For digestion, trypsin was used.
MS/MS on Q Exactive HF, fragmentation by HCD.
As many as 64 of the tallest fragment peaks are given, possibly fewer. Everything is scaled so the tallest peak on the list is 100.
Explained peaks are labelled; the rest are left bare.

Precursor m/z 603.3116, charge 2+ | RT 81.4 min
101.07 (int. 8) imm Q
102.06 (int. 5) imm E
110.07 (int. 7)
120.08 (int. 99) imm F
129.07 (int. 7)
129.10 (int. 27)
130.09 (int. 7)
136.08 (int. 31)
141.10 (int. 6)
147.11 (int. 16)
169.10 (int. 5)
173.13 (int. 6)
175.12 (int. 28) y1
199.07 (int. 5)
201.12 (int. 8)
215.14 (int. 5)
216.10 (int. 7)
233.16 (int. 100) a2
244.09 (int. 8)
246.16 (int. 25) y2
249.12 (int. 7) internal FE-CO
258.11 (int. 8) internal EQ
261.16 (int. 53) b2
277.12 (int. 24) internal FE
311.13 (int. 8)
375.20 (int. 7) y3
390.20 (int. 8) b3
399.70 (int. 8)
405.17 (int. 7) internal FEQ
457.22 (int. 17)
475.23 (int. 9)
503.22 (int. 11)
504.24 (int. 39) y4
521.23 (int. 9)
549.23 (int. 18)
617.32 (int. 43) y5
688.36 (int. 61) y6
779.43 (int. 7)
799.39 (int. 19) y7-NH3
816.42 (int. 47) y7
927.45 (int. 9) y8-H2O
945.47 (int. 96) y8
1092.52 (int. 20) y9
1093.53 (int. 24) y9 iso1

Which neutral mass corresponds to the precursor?
That works out to 1204.609 Da: (m/z − 1.00728) × 2.

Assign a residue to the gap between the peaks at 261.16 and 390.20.
Measured gap 129.04 versus residue mass 129.04: a match to glutamate (E).

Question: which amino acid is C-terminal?
Arginine [R].

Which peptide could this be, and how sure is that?
LFEQALEEAR
ID confidence: 99%

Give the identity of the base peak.
Identity of m/z 233.16: a2 - the first 2 residues (LF), charge 1+, minus CO.